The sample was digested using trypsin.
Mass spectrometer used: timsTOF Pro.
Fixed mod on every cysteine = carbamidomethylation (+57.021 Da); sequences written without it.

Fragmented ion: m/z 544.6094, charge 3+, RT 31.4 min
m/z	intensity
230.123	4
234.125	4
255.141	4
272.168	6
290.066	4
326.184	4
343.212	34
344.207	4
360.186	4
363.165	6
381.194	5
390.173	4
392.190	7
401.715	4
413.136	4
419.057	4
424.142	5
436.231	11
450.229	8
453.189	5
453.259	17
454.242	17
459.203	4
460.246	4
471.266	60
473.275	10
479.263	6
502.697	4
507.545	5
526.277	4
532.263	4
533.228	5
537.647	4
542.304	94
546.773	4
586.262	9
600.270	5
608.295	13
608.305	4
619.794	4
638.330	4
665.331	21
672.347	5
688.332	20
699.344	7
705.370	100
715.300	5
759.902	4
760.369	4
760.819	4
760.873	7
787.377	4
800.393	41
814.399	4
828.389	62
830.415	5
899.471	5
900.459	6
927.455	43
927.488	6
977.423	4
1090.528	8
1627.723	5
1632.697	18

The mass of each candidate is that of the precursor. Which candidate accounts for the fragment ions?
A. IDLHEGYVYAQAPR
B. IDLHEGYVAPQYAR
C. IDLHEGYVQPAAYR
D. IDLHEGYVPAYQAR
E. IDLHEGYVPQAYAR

Choose A, IDLHEGYVYAQAPR. Matched fragment ions of the b and y series: 11 for A, 6 for B, 6 for C, 6 for D and 6 for E.

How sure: firm, 99%
Fragment annotation: 272.17 y2, 343.21 y3, 471.27 y4, 542.30 y5, 705.37 y6, 479.26 b4, 608.31 b5, 665.33 b6, 828.39 b7, 927.46 b8, 1090.53 b9, 255.14 y2-NH3, 326.18 y3-NH3, 453.26 y4-H2O, 454.24 y4-NH3, 688.33 y6-NH3, 800.39 a7, 899.47 a8, 363.17 int. YAQ